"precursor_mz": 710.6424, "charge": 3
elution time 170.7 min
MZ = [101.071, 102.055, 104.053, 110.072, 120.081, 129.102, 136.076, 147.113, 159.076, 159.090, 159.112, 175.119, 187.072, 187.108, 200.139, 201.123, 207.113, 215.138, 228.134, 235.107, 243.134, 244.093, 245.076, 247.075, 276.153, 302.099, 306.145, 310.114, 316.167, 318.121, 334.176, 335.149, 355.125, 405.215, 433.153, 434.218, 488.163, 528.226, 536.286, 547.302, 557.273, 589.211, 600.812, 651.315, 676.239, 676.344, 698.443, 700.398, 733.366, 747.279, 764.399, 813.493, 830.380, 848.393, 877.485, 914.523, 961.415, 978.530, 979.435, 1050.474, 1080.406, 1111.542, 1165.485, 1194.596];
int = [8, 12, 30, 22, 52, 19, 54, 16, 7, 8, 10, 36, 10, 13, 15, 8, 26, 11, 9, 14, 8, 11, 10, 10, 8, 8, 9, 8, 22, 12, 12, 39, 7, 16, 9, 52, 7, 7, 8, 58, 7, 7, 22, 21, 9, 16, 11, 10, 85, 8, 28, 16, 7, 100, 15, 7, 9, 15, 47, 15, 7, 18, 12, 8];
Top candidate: VSFASTDEQDAMDGELVC[+57.0215]R - 99%
Precursor mass error: +0.6 ppm
Matched intensity: 66%
Backbone bonds with an ion: 12 of 18
Protein match: Exportin-7 (XPO7, Q9UIA9)
Precursor neutral mass: 2128.905 Da
Peaks accounted for: [(101.07, "imm. Q"), (102.06, "imm. E"), (104.05, "imm. M"), (120.08, "imm. F"), (159.08, "AS internal"), (159.11, "a2"), (175.12, "y1"), (187.07, "DA internal"), (187.11, "b2"), (207.11, "SF-CO internal"), (215.14, "EL-CO internal"), (235.11, "SF internal"), (243.13, "EL internal"), (244.09, "QD internal"), (245.08, "DE internal"), (247.08, "MD internal"), (302.10, "DGE internal"), (306.15, "SFA internal"), (316.17, "b3-H2O"), (318.12, "y2-NH3"), (334.18, "b3"), (335.15, "y2"), (405.22, "b4"), (433.15, "STDE internal"), (434.22, "y3"), (488.16, "DEQD internal"), (547.30, "y4"), (676.34, "y5"), (733.37, "y6"), (830.38, "y7-H2O"), (848.39, "y7"), (961.42, "y8-H2O"), (979.44, "y8"), (1050.47, "y9")]

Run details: This sample is of Homo sapiens origin. Conditions of this sample: material: ejaculated spermatozoa. Proteolysis: trypsin. How were the ions fragmented? By HCD.